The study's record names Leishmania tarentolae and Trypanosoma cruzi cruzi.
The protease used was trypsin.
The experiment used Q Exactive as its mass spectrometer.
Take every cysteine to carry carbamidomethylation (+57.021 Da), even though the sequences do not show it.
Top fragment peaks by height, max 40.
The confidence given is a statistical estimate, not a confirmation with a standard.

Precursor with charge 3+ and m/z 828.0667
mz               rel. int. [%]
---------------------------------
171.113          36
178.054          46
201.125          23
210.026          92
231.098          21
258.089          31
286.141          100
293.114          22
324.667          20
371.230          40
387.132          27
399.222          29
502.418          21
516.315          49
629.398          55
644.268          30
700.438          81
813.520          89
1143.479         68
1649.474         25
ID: YETDMSALSPCEDGILALEVLR 60%
Observed mass: 2481.178 Da
Fragment matches: y4 = 516.32; y5 = 629.40; y6 = 700.44; y7 = 813.52; b2 = 293.11; DGI internal = 286.14; PCE internal = 387.13; DGIL internal = 399.22